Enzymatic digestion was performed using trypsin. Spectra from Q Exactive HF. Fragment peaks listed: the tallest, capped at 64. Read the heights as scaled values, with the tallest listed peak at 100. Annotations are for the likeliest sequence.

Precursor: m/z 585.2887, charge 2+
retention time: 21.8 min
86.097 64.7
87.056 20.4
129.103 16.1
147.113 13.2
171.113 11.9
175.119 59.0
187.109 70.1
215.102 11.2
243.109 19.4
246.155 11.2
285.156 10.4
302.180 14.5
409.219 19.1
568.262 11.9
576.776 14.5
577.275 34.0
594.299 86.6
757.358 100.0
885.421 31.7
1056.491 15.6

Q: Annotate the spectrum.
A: 175.119 y1 | 246.155 y2 | 409.219 y3 | 594.299 y5 | 757.358 y6 | 885.421 y7 | 1056.491 y9 | 171.113 b2 | 285.156 b3 | 577.275 y5-NH3 | 576.776 p-NH3 2+ | 243.109 internal NQ | 86.097 Imm-L/I | 87.056 Imm-N

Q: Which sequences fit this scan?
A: LGNQYGQYAR (99%)

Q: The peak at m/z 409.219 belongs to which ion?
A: What appears at m/z 409.219 is y3, namely the last 3 residues (YAR), charge 1+.

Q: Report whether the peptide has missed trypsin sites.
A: None present.